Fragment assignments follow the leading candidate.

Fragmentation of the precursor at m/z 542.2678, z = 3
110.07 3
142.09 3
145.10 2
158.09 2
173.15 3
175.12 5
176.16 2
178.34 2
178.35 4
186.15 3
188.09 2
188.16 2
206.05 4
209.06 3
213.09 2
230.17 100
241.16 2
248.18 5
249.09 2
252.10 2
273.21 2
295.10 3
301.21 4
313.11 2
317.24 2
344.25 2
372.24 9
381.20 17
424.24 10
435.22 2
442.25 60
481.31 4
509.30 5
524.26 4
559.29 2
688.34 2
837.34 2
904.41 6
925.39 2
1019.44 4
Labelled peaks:
ion	m/z
y1	175.12
y4	559.29
y5	688.34
y7	904.41
y8	1019.44
b1	301.21
b2	372.24
b3	509.30
y1-NH3	158.09
a1	273.21
a2	344.25
a3	481.31
imm. H	110.07
intact tag	230.17
Proposed sequence: [TMT6plex]-AAHPDSEEQQQR - 0.99
Mods: a TMT 6/10/11-plex tag on the N-terminus; Molecular formula: C63[13C]4H106N21[15N]O25; Theoretical neutral mass: 1623.7804 Da; Intensity explained: 50%; Residues the ladder does not order: S6-E7

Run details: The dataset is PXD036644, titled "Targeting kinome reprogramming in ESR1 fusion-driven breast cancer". The study covers Homo sapiens and Mus musculus. Conditions of this sample: material: patient-derived xenograft tumor; clinical group: ER-positive breast cancer; fraction: 04. Proteolysis was carried out with trypsin. Data were collected with HCD fragmentation on LTQ Orbitrap.